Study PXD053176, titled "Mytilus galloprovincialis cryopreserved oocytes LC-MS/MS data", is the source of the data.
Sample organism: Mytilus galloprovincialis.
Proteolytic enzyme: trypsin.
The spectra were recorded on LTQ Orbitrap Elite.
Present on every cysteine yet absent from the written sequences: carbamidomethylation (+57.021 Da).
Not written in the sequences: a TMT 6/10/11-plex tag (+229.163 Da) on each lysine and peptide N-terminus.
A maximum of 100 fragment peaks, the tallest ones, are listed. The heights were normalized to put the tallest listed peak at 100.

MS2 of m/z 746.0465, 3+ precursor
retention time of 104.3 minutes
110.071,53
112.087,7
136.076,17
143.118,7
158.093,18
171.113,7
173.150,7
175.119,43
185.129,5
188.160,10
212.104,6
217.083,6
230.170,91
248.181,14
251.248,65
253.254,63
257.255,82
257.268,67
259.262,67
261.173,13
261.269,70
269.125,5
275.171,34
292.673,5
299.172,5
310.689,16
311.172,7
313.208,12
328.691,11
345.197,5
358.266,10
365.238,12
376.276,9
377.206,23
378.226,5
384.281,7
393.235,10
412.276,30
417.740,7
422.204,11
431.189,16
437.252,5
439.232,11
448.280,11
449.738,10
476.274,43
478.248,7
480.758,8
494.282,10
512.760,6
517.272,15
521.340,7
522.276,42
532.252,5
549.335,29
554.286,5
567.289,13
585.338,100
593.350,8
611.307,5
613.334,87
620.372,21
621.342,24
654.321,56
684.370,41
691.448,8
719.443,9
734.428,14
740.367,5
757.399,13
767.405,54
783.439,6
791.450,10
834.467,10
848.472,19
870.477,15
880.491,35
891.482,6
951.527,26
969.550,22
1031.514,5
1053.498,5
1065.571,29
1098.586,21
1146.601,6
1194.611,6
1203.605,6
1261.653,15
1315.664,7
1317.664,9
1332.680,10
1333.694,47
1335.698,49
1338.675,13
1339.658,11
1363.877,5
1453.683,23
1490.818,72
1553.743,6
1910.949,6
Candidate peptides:
1) M[Oxidation]VHAVDGSENALLSQYTR [confident]
Modifications: oxidation on M1 | Monoisotopic mass: 2235.1157 Da | Error: +0.9 ppm | Bond coverage: 16 of 17 | Protein: Kynurenine---oxoglutarate transaminase / cysteine-S-conjugate beta-lyase / glutamine (MGAL_10B066677, A0A8B6CIR3) | Residues: 126-143 | Protein's organism: Mytilus galloprovincialis
Explained peaks: {"a3": 585.338, "whole tag": 230.170, "b3": 613.334, "y5": 654.321, "y6": 767.405, "imm H": 110.071, "y1": 175.119, "b2": 476.274, "b4": 684.370, "y7": 880.491, "b2-CH4SO": 412.276, "b3-CH4SO": 549.335, "y9": 1065.571, "y8": 951.527, "b1": 377.206, "y13": 1453.683, "b4-CH4SO": 620.372, "y1-NH3": 158.093, "imm Y": 136.076, "y4": 567.289, "y12": 1338.675, "y3": 439.232, "a2": 448.280, "y3-NH3": 422.204, "b6++": 449.738, "b6-CH4SO": 834.467, "b5-CH4SO": 719.443, "b7++": 478.248, "imm R-NH3": 112.087, "b5": 783.439, "b8-H2O++": 512.760, "y10": 1194.611, "int NAL": 299.172, "precursor-NH3+++": 740.367, "b17++": 1031.514}
Further peaks fit a co-eluting peptide: YEVLGGPNSGLR, charge 2, m/z 745.91; its peaks: b2 522.276, b3 621.342, b4 734.428, y8 757.399, b5 791.450, b6 848.472, y9 870.477, y10 969.550, y11 1098.586, b9 1146.601